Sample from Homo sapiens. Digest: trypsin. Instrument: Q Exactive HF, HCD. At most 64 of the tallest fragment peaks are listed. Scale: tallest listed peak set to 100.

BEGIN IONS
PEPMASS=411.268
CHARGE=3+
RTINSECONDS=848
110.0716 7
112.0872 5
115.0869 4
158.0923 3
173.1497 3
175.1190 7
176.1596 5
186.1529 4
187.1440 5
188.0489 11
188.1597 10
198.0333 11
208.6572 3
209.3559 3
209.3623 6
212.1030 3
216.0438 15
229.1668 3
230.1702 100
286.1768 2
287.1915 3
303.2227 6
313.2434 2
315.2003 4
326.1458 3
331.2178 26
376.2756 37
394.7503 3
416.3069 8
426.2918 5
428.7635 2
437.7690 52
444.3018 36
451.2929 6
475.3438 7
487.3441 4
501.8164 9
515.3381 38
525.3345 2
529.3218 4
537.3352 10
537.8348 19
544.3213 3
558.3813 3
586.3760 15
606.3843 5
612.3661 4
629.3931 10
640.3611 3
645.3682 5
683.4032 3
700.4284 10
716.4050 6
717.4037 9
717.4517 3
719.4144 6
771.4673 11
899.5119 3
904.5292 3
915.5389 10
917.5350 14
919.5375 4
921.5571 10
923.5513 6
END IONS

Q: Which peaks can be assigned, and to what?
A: 112.0872: imm R-NH3; 230.1702: whole tag; 303.2227: a1+; 315.2003: y3-NH3++; 331.2178: b1+; 376.2756: y1+; 394.7503: y5++; 416.3069: a2+; 426.2918: b2-H2O+; 428.7635: b6++; 444.3018: b2+; 451.2929: y6++; 487.3441: a3+; 515.3381: b3+; 558.3813: a4+; 586.3760: b4+; 629.3931: y3-NH3+; 717.4517: y4+; 771.4673: y5-NH3+

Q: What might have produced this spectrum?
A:
1) [TMT6plex]-TIAANRK[TMT6plex] - 99%

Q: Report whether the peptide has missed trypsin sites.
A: 1 missed: after R6.

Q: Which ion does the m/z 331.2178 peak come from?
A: The identity of the m/z 331.2178 peak is b1+: the first residue (T), charge 1+.